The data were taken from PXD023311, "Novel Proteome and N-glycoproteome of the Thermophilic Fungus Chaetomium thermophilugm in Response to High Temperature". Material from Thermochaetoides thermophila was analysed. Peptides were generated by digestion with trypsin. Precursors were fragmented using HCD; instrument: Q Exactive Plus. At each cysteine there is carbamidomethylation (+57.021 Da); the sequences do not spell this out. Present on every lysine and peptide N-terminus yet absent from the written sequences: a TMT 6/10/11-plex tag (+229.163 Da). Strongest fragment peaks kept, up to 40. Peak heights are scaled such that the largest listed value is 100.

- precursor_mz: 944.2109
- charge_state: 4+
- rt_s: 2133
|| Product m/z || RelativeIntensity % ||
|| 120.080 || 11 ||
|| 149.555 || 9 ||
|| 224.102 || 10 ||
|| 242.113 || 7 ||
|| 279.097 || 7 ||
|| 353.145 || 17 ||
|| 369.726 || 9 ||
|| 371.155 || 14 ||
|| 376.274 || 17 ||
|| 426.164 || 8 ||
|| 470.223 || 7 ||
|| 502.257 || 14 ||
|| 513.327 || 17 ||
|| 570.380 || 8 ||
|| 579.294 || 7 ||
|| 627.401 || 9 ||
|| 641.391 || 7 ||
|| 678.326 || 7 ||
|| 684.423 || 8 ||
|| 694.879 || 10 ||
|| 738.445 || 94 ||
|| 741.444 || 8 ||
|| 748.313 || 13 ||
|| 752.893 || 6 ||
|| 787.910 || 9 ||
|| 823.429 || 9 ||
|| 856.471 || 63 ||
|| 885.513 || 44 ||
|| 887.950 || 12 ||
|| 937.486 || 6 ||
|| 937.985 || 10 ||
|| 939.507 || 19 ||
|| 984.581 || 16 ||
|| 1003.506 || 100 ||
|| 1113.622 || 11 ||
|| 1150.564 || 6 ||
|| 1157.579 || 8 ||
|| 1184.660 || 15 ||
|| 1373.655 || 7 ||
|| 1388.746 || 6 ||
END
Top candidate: LGLGGGGDM[+15.9949]PGSEVYDFVEAADGFAEVFPQHK picked at isotope +3
Confidence: fairly confident
Competing matches: nothing close
Theoretical neutral mass: 3769.8340 Da; Matched intensity: 85%; Source protein: Plasma membrane ATPase (CTHT_0008510, G0S027); Precursor neutral mass: 3772.814 Da (M+3 peak)
Peak annotations:
120.080  Imm-F
224.102  PGS-H2O internal
242.113  PGS internal
279.097  YD internal
369.726  y4^2
371.155  PGSE internal
376.274  y1
426.164  YDF internal
470.223  PGSEV internal
570.380  b4
627.401  b5
641.391  y3
684.423  b6
694.879  y10^2
738.445  y4
741.444  b7
787.910  y12^2
823.429  y13^2
856.471  b8
885.513  y5
887.950  y14^2
937.486  y15^2
937.985  y15^2+i
939.507  b9-CH4SO
984.581  y6
1003.506  b9
1113.622  y7
1157.579  b11
1184.660  y8
1373.655  b13
1388.746  y10